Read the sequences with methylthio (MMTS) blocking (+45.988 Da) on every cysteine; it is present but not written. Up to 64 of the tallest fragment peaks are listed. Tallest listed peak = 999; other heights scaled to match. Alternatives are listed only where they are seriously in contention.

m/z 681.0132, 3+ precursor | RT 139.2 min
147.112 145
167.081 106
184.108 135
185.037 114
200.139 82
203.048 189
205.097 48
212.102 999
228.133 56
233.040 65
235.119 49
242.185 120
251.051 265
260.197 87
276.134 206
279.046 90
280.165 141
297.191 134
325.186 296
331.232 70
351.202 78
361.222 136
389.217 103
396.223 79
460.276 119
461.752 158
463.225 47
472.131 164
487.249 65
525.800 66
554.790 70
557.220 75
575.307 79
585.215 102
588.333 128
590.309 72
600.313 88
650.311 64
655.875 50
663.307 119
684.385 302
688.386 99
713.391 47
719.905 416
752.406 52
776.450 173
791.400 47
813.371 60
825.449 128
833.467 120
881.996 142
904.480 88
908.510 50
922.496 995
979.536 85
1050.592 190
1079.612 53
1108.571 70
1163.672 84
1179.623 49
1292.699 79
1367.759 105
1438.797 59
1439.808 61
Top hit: ECPNIAGFIKPHIDEALK
Match confidence: near certain
Modifications: only the fixed ones | Elemental formula: C91H145N23O26S2 | Monoisotopic mass: 2040.0173 Da | Matched intensity: 78% | Bonds covered: 16 of 17 | Species: Saccharomyces cerevisiae | Residues whose order the peaks leave open: E1-C2
Identified fragments:
* 147.11 = y1
* 184.11 = internal-PN-CO
* 200.14 = internal-NI-CO
* 205.10 = internal-GF
* 212.10 = internal-PN
* 228.13 = internal-NI
* 235.12 = internal-PH
* 242.19 = y2-H2O
* 251.05 = a2
* 260.20 = y2
* 276.13 = internal-AGF
* 279.05 = b2
* 325.19 = internal-PNI
* 331.23 = y3
* 389.22 = internal-IAGF
* 396.22 = internal-PNIA
* 460.28 = y4
* 461.75 = y8 2+
* 463.23 = internal-PHID
* 472.13 = b4-H2O
* 525.80 = y9 2+
* 575.31 = y5
* 585.22 = b5-H2O
* 588.33 = y16 3+
* 600.31 = internal-PNIAGF
* 655.88 = y11 2+
* 663.31 = internal-PHIDEA
* 684.39 = y12 2+
* 688.39 = y6
* 719.91 = y13 2+
* 776.45 = y14 2+
* 825.45 = y7
* 833.47 = y15 2+
* 882.00 = y16 2+
* 904.48 = y8-H2O
* 922.50 = y8
* 1050.59 = y9
* 1163.67 = y10
* 1367.76 = y12
* 1438.80 = y13
* 1439.81 = y13 13C

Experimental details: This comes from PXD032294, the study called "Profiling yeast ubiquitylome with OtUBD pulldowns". Sample origin: Saccharomyces cerevisiae. The sample: material: whole cell lysate, affinity pulldown eluate; medium: YPD; time: mid-exponential phase. The digestion used trypsin. Note that the instrument was Q Exactive.